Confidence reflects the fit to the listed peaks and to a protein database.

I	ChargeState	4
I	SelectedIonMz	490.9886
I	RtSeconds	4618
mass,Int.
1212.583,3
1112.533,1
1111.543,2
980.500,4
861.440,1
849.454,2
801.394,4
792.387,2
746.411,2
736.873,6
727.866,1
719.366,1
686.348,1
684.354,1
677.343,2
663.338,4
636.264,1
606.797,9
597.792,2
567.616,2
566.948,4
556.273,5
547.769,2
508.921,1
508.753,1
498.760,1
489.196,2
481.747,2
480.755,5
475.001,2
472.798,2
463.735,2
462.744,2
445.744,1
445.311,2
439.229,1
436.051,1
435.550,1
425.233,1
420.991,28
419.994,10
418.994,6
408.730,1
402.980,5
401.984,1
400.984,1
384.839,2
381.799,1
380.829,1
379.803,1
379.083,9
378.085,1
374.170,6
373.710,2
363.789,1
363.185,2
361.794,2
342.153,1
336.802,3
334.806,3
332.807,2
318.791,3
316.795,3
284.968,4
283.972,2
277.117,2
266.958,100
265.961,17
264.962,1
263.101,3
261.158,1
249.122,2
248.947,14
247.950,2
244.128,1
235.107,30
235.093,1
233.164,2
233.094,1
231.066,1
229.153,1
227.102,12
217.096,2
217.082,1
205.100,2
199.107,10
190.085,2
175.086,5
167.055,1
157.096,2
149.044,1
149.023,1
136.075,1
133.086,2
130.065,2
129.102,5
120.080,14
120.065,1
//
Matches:
  DFPEFLTMMARKMKDT	0.99
PTMs: none | Chemical formula: C86H137N21O25S3 | Calculated mass: 1959.9257 Da | Explained intensity: 26% | Bonds covered: 11 of 15 | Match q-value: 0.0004 | Source protein: Calmodulin-1 (CALM1, P0DP23) | Protein's organism: Homo sapiens
Matched peaks: y1+ at 120.065, immonium F at 120.080, y2-H2O+ at 217.082, y2+ at 235.093, a2+ at 235.107, b2+ at 263.101, y3+ at 363.185, internal-FPE at 374.170, y7++ at 425.233, y8-H2O++ at 481.747, b4+ at 489.196, y9++ at 556.273, y14+++ at 566.948, y10-H2O++ at 597.792, y10++ at 606.797, b5+ at 636.264, y11++ at 663.338, y12-H2O++ at 727.866, y12++ at 736.873, y13-H2O++ at 792.387, y13++ at 801.394, y7+ at 849.454, y8+ at 980.500, y9+ at 1111.543, y10+ at 1212.583

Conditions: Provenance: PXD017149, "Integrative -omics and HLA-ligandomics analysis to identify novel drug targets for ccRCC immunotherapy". Sampled organism(s): Homo sapiens. Experimental condition: material: tumor tissue; clinical group: clear cell renal cell carcinoma; extract: HLA class II peptides (Tü39 and L243 immunoprecipitation). These peptides were analyzed without prior protease digestion. Fragmentation by HCD; spectra measured on LTQ Orbitrap.